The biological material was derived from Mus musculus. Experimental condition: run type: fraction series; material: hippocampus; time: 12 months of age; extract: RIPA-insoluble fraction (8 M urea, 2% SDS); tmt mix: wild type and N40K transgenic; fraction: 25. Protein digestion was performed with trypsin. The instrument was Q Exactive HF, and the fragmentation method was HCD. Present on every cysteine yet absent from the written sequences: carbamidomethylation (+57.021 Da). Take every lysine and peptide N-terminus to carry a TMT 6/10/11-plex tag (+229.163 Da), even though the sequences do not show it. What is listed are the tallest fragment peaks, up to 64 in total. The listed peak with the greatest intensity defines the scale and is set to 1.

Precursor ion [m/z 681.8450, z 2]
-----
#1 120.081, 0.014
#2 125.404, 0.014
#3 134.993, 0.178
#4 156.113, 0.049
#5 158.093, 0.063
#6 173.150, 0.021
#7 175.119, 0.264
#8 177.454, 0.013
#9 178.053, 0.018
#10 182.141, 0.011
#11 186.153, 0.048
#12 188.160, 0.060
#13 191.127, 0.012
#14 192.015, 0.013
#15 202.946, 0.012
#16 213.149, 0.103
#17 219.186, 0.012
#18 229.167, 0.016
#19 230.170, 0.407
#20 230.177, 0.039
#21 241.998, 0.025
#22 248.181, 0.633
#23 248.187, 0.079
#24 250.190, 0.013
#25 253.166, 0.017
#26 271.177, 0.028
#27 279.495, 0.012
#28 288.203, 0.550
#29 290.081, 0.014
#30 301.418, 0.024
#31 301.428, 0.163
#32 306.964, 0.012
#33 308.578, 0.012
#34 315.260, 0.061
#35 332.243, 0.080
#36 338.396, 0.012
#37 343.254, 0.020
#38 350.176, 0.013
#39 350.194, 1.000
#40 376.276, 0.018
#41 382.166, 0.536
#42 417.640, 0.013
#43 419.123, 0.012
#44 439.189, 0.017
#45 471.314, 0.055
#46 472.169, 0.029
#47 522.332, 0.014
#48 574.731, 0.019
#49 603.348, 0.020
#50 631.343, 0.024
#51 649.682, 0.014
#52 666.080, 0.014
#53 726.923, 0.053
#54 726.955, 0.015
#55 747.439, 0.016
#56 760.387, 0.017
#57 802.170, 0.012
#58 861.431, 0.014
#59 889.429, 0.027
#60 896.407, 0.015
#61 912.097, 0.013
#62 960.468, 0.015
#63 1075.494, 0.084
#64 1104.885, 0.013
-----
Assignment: LQCEEADLR
Confidence in the match: 90%
PTMs: only the fixed ones
Chemical formula: C53[13C]4H96N15[15N]O20S
Monoisotopic mass: 1361.6812 Da
Mass error: -4.2 ppm
Explained intensity: 32%
Backbone bonds with an ion: 8 of 8
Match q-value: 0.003
From protein: DENN domain-containing protein 5B (Dennd5b, A2RSQ0)
Neutral mass: 1361.675 Da
Matched peaks:
| m/z | ion |
|---|---|
| 158.093 | y1-NH3+ |
| 175.119 | y1+ |
| 230.170 | intact tag |
| 271.177 | y2-NH3+ |
| 288.203 | y2+ |
| 315.260 | a1+ |
| 343.254 | b1+ |
| 419.123 | internal CEE |
| 471.314 | b2+ |
| 603.348 | a3+ |
| 631.343 | b3+ |
| 760.387 | b4+ |
| 861.431 | a5+ |
| 889.429 | b5+ |
| 960.468 | b6+ |
| 1075.494 | b7+ |